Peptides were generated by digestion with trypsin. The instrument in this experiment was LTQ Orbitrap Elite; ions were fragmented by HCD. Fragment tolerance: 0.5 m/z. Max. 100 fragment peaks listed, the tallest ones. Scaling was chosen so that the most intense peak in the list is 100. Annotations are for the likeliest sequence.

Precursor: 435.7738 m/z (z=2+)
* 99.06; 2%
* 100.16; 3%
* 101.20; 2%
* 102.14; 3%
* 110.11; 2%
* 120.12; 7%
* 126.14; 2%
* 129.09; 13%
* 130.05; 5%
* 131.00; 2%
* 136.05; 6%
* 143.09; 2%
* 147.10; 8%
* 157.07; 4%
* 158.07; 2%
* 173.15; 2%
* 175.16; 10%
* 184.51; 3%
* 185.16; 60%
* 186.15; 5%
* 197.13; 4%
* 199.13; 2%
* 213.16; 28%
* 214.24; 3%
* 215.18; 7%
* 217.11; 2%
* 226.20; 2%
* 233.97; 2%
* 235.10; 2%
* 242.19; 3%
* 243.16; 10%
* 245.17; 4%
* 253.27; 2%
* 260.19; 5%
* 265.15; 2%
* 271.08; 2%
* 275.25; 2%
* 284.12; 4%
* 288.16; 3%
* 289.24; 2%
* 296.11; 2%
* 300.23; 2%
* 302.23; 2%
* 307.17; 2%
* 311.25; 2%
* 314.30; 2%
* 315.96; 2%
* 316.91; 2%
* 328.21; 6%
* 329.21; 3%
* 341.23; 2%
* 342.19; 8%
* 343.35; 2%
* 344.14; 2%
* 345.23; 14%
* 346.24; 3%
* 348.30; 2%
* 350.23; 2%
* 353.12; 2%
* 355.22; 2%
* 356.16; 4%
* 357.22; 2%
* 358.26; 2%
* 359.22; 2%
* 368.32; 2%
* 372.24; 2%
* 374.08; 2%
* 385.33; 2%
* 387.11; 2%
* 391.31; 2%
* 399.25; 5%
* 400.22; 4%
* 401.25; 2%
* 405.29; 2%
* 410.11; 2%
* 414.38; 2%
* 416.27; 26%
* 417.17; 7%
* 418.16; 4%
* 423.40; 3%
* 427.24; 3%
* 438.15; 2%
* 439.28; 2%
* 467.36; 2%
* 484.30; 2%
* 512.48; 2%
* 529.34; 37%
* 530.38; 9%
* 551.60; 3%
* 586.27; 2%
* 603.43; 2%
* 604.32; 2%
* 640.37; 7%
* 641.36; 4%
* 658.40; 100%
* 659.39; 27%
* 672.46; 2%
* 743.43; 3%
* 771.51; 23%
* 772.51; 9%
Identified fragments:
y1+ +R	175.16
y2+ +I	288.16
y3+ +G	345.23
y4+ +A	416.27
y5+ +L	529.34
y6+ +E	658.40
y7+ +L	771.51
b2+ +VL	213.16
b3+ +E	342.19
y1-H2O+	157.07
y3-NH3+	328.21
y4-NH3+	399.25
y6-H2O+	640.37
a2+	185.16
y4+ isotope	417.17
y5+ isotope	530.38
y6+ isotope	659.39
y7+ isotope	772.51
Rank 1: VLELAGIR (prob. 0.99)
PTMs: none
Elemental formula: C39H71N11O11
Calculated monoisotopic mass: 869.5335 Da
Mass error: -0.5 ppm
Share of listed intensity explained: 62%
Backbone bonds with an ion: 7 of 7
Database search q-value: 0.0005
Observed mass: 869.533 Da